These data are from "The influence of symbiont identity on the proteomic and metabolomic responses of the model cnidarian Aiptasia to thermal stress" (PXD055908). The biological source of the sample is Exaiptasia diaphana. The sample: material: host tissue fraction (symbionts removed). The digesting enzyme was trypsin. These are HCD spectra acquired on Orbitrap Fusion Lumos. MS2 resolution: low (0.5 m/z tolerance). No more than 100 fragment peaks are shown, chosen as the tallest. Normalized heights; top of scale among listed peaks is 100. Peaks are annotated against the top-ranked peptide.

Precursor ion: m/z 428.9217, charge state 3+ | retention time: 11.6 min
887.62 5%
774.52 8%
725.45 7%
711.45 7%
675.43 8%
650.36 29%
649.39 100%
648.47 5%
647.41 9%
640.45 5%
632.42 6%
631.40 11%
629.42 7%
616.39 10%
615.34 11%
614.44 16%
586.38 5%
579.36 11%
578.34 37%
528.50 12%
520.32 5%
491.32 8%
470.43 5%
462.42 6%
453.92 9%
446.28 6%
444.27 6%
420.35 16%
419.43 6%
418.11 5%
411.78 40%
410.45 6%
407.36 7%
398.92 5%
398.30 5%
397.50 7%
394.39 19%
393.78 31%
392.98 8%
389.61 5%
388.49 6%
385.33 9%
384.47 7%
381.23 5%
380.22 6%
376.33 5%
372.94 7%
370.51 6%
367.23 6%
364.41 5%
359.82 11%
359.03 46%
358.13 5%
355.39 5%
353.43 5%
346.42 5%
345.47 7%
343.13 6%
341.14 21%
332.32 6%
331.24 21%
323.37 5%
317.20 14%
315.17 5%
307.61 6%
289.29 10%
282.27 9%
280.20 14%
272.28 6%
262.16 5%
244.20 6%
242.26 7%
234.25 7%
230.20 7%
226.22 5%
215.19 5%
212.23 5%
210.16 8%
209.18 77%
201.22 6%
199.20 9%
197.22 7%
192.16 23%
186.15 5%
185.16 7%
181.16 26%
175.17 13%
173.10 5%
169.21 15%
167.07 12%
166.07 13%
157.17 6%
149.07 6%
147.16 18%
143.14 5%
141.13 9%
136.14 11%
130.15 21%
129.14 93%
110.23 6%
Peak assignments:
147.16,y(1) +K
234.25,y(2) +S
331.24,y(3) +P
166.07,y(3)^2
446.28,y(4) +D
675.43,y(6) +TK
774.52,y(7) +V
887.62,y(8) +I
528.50,y(10)^2 +PA
230.20,b(2) +TK
711.45,b(7)
420.35,b(8)^2 +K
129.14,y(1)-18
Leading candidate: TKPAIVTKDPSK
Match confidence: high
Theoretical neutral mass: 1283.7449 Da | Share of listed intensity explained: 18% | Bonds covered: 9 of 11 | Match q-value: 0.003 | Protein: Opine dehydrogenase domain-containing protein (A0A913Y5M4) | Protein's organism: Exaiptasia diaphana | Precursor neutral mass: 1283.743 Da | Stretches of unproven order: T1-K2, P3-A4